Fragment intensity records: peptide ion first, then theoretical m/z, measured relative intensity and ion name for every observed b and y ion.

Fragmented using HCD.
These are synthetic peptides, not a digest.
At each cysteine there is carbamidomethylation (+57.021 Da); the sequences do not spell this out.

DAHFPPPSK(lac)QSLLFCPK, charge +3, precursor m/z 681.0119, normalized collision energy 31
147.113,100% y1
244.166,57% y2
324.130,47% b3
525.256,41% b9++
471.199,35% b4
568.251,33% b5
496.765,25% y8++
333.156,23% b6++
589.285,15% b10++
381.682,14% b7++
664.349,10% y5
551.265,9% y4
1049.505,8% b9
992.523,7% y8
284.629,7% b5++
927.982,6% y15++
332.678,6% y5++
947.961,2% b16++
632.801,2% b11++

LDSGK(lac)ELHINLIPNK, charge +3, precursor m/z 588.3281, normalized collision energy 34
358.208,100% y3
229.118,31% b2
147.113,26% y1
261.156,18% y2
1292.684,13% b11
1065.557,11% b9
1179.600,11% b10
724.417,8% y12++
952.473,7% b8
767.933,5% y13++
590.304,5% b10++
471.293,5% y4
698.420,4% y6
474.785,4% y8++
702.330,4% b6
703.388,3% b12++
316.150,3% b3

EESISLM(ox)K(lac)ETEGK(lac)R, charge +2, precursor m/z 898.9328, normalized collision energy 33
991.505,100% y7
1338.657,100% y10
791.389,75% y6
432.257,64% y3
1138.541,52% y8
662.347,51% y5
175.119,43% y1
259.092,40% b2
346.124,37% b3
561.299,23% y4
1251.625,19% y9
375.235,13% y2

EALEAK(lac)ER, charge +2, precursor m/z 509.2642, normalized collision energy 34
575.315,100% y4
704.357,92% y5
175.119,84% y1
817.441,48% y6
504.278,38% y3
201.087,36% b2
304.162,22% y2
888.479,8% y7
314.171,5% b3

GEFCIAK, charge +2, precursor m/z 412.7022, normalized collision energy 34
218.150,100% y2
638.333,88% y5
491.265,80% y4
147.113,57% y1
331.234,57% y3
187.071,52% b2
319.670,7% y5++
334.140,4% b3
494.170,1% b4

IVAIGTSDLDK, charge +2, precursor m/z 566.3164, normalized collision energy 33
213.160,100% b2
919.473,89% y9
757.409,83% b8
735.352,69% y7
284.197,36% b3
848.436,29% y8
1018.542,13% y10
375.224,12% y3
577.283,10% y5
262.140,9% y2
490.251,9% y4
678.330,9% y6
147.113,8% y1